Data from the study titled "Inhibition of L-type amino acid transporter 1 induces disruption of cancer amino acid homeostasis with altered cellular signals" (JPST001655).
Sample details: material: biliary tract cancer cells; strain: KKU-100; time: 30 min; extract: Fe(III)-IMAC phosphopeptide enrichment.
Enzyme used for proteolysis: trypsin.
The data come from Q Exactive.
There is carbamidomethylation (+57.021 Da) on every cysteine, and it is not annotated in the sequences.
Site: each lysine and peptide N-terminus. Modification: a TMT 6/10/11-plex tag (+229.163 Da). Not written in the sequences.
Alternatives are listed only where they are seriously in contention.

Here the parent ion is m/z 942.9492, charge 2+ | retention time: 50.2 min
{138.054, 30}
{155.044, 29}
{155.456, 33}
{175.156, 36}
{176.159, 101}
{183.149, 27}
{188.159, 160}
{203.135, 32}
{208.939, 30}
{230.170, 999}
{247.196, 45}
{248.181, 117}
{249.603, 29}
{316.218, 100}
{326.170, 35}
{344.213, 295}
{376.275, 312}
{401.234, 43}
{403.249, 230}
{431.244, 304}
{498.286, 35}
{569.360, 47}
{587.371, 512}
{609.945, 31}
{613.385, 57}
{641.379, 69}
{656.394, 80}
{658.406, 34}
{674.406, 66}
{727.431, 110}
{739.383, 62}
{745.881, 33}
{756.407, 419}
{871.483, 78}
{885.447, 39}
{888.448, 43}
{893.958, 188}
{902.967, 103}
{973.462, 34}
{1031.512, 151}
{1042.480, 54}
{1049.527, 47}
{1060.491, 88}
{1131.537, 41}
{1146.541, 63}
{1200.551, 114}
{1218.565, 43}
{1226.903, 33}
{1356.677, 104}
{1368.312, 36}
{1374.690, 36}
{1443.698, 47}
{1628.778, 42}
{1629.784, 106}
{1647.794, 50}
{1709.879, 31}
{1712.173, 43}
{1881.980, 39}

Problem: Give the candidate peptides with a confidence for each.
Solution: NSPLDCGSAS[+79.9663]PNK (firm, 99%)

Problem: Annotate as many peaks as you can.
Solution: 376.275 (y1), 587.371 (y3), 344.213 (b1), 431.244 (b2), 641.379 (b4), 756.407 (b5), 973.462 (b7), 1060.491 (b8), 1131.537 (b9), 569.360 (y3-H2O), 656.394 (y4-H3PO4), 727.431 (y5-H3PO4), 871.483 (y7-H3PO4), 1031.512 (y8-H3PO4), 1146.541 (y9-H3PO4), 1356.677 (y11-H3PO4), 1443.698 (y12-H3PO4), 739.383 (b5-NH3), 1042.480 (b8-H2O), 1200.551 (b10-H3PO4), 316.218 (a1), 403.249 (a2), 613.385 (a4), 893.958 (precursor-H3PO4++), 326.170 (int(PLD)), 230.170 (cleaved tag)

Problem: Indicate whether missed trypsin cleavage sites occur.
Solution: None.

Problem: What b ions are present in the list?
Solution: b1, b2, b4, b5, b7, b8 and b9.

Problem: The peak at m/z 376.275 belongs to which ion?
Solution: m/z: 376.275 | Ion: y1 | Description: the last residue (K), charge 1+